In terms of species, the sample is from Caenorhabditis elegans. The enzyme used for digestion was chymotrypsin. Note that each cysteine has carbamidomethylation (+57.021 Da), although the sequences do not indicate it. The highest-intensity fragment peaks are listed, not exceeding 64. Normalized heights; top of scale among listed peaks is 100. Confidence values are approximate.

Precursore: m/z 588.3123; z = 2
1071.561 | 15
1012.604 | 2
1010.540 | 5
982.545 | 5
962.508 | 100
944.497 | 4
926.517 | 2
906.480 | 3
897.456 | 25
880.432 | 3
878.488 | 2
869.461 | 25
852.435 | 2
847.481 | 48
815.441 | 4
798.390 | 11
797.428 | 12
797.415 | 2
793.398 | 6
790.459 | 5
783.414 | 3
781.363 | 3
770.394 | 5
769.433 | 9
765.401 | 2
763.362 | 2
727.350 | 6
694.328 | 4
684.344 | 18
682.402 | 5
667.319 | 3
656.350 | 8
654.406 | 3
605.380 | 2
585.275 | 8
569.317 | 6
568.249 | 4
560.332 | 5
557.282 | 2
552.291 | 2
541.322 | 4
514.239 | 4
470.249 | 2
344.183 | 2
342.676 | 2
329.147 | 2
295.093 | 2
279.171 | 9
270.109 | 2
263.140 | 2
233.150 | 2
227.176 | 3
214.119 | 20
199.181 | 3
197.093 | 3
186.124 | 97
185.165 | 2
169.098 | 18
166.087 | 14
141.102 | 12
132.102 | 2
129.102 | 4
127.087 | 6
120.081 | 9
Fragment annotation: [(166.09, "y1"), (279.17, "y2"), (605.38, "y5"), (790.46, "y7"), (847.48, "y8"), (962.51, "y9"), (214.12, "b2"), (329.15, "b3"), (727.35, "b7"), (798.39, "b8"), (897.46, "b9"), (1010.54, "b10"), (944.50, "y9-18"), (197.09, "b2-17"), (781.36, "b8-17"), (880.43, "b9-17"), (186.12, "a2"), (770.39, "a8"), (869.46, "a9"), (982.55, "a10"), (120.08, "immonium F")]
Top hit: NVDGGQRAVIF (99%)
Molecular formula: C51H82N16O16
Calculated mass: 1174.6095 Da
Precursor error: +0.5 ppm
Bonds covered: 8 of 10
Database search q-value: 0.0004
Protein: Mitochondrial prohibitin complex protein 1 (phb-1, Q9BKU4)
Species: Caenorhabditis elegans
Order not shown by the fragments: N1-V2, G5-Q6